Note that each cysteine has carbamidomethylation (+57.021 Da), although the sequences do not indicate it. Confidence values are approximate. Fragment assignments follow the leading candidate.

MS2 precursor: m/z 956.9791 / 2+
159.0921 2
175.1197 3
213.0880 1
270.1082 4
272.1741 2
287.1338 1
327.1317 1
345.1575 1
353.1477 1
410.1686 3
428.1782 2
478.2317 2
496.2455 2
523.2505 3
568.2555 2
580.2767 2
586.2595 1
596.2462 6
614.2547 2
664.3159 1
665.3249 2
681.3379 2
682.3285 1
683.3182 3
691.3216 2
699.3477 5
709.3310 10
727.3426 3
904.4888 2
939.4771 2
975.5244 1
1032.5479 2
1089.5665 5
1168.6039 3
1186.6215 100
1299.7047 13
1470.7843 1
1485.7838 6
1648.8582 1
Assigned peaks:
| m/z | ion |
|---|---|
| 175.1197 | y1 |
| 904.4888 | y10 |
| 975.5244 | y11 |
| 1032.5479 | y12 |
| 1089.5665 | y13 |
| 1186.6215 | y14 |
| 1299.7047 | y15 |
| 1485.7838 | y16 |
| 270.1082 | b3 |
| 327.1317 | b4 |
| 428.1782 | b5 |
| 614.2547 | b6 |
| 727.3426 | b7 |
| 1168.6039 | y14-H2O |
| 410.1686 | b5-H2O |
| 596.2462 | b6-H2O |
| 709.3310 | b7-H2O |
| 586.2595 | a6 |
| 699.3477 | a7 |
| 213.0880 | int PD |
| 345.1575 | int GTW |
| 159.0921 | immonium W |
Plausible peptides:
* GPDGTWLPGGASSSGAGVLAR (confidence 99%)
Formula: C82H129N25O28 | Calculated mass: 1911.9439 Da | Explained intensity: 85% | Backbone bonds with an ion: 10 of 20 | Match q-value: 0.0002 | Precursor neutral mass: 1911.944 Da | Order taken from the database: G1-D3, S12-A20

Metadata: This one is from Streptomyces rimosus subsp. rimosus. The sample: material: cells. Proteolysis was carried out with trypsin. For these measurements the instrument was Q Exactive HF. Processing: isotope clusters collapsed and converted to charge 1; other peaks left as measured.